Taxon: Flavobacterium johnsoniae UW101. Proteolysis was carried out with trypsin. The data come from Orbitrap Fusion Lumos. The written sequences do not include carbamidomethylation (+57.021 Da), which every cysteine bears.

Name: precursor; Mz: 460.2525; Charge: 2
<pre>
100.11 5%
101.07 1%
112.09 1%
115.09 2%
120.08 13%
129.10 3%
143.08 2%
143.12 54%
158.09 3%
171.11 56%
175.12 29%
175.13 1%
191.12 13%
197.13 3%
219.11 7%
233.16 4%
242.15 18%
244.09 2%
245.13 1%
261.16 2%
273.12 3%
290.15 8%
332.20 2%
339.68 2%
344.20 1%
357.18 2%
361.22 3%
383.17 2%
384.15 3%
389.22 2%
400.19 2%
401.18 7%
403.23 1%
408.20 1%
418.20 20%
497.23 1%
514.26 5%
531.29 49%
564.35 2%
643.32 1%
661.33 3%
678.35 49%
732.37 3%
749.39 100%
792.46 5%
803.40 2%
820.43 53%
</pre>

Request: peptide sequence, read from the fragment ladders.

The precursor's neutral mass is 918.490 Da, given m/z 460.2525 and charge 2+.

From the C-terminus, the y series, with water plus one proton (19.018) as its origin:
y1 175.12: +156.10 = R
y2 290.15: +115.03 = D
y3 418.20: +128.05 = Q
y4 531.29: +113.09 = L/I
y5 678.35: +147.06 = F
y6 749.39: +71.04 = A
y7 820.43: +71.04 = A
Mass difference, last y ion to MH+: 99.07 = V

b ions, from the N-terminus, starting at a proton (1.007):
b2 171.11: +170.10 = a gap that could be A + V, or G + L/I
b3 242.15: +71.04 = A
b4 389.22: +147.07 = F

The match is the peptide VAAFLQDR. Its calculated mass is 918.492 Da. Telling L from I takes more than these masses.

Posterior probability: 99%
Peak labels: 101.07 = Imm-Q; 112.09 = Imm-R-NH3; 115.09 = int. AA-CO; 120.08 = Imm-F; 143.08 = int. AA; 143.12 = a2; 158.09 = y1-NH3; 171.11 = b2; 175.12 = y1; 191.12 = int. AF-CO; 219.11 = int. AF; 233.16 = int. FL-CO; 242.15 = b3; 244.09 = int. QD; 261.16 = int. FL; 273.12 = y2-NH3; 290.15 = y2; 332.20 = int. AFL; 339.68 = y5²⁺; 357.18 = int. LQD; 361.22 = a4; 389.22 = b4; 400.19 = y3-H2O; 401.18 = y3-NH3; 403.23 = int. AAFL; 418.20 = y3; 514.26 = y4-NH3; 531.29 = y4; 661.33 = y5-NH3; 678.35 = y5; 732.37 = y6-NH3; 749.39 = y6; 803.40 = y7-NH3; 820.43 = y7